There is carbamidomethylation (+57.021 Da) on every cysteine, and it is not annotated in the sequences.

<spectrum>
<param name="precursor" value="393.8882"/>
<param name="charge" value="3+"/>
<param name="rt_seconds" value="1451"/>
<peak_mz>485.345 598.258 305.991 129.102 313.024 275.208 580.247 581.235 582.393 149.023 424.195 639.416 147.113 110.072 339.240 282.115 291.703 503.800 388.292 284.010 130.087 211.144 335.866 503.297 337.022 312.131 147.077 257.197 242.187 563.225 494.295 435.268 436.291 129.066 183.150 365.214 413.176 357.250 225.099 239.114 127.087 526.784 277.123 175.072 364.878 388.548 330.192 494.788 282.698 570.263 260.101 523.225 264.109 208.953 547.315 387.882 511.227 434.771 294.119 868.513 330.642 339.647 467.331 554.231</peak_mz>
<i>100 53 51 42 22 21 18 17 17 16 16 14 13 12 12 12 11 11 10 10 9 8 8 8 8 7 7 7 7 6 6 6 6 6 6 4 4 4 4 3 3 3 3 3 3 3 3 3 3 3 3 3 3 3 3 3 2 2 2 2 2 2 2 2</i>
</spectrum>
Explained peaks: 485.345 -> y4, 598.258 -> b6, 129.102 -> y1-H2O, 275.208 -> y2, 580.247 -> b6-H2O, 581.235 -> b6-NH3, 582.393 -> y5, 424.195 -> int HTQG, 639.416 -> y6, 147.113 -> y1, 110.072 -> H immonium, 339.240 -> int PLK, 291.703 -> y5 2+, 388.292 -> y3, 130.087 -> y1-NH3, 211.144 -> int PL, 335.866 -> y9 3+, 503.297 -> y9 2+, 312.131 -> b3, 147.077 -> a2, 257.197 -> y2-H2O, 242.187 -> int LK, 494.295 -> y9-H2O 2+, 436.291 -> int PPLK, 183.150 -> int PL-CO, 365.214 -> y10 3+ isotope, 413.176 -> b4, 225.099 -> int SH, 239.114 -> int HT, 175.072 -> b2, 364.878 -> y10 3+, 494.788 -> y9-NH3 2+, 570.263 -> a6, 523.225 -> b5-H2O, 387.882 -> p-H2O 3+, 434.771 -> y8 2+, 294.119 -> b3-H2O, 339.647 -> b7-NH3 2+, 467.331 -> y4-H2O
Top candidate: SSHTQGPPLKK
Estimated probability: 99%
Modifications: none | Mass error: +1.7 ppm | Cleavages seen: 10 of 10 | From protein: Cyclin-dependent kinase 8 (CDK8, P49336) | Protein positions: 393-403

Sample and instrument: This one is from Homo sapiens. Tandem mass spectra were obtained by HCD.